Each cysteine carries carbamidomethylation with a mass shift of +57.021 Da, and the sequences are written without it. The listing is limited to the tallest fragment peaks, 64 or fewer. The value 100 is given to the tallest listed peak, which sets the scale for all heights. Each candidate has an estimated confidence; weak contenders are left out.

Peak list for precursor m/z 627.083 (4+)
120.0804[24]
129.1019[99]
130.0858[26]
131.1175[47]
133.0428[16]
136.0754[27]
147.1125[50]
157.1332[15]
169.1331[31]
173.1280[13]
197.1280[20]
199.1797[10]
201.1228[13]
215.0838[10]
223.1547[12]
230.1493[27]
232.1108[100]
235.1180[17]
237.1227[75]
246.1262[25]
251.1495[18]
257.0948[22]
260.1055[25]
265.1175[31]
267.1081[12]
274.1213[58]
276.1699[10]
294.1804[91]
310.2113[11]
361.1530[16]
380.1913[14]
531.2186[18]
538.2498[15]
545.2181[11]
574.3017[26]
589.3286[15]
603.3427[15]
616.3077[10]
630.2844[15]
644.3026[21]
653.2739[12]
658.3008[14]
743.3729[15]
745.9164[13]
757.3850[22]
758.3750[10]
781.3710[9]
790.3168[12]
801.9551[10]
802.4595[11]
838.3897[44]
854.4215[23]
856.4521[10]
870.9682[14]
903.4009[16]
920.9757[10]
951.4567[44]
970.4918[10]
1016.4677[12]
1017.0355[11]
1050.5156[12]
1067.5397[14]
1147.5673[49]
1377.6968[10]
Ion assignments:
147.1125: y1
294.1804: y2
538.2498: y4
653.2739: y5
781.3710: y6
838.3897: y7
574.3017: y10++
801.9551: y14++
274.1213: b2
903.4009: b7
129.1019: y1-H2O
130.0858: y1-NH3
276.1699: y2-H2O
246.1262: a2
310.2113: int(PVL)
361.1530: int(CVT)
380.1913: int(EHL)
531.2186: int(TYEH)
120.0804: F immonium
133.0428: C(cam) immonium
136.0754: Y immonium
802.4595: y14++ iso1
Candidates, best first:
1. ICVTYEHLITKPVLGKDEDFK (99%)
Formula: C114H181N27O34S; Calculated monoisotopic mass: 2504.2985 Da; Share of listed intensity explained: 41%; Species: Homo sapiens; Measured neutral mass: 2504.303 Da

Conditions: Sample: Homo sapiens. Precursors were fragmented using HCD.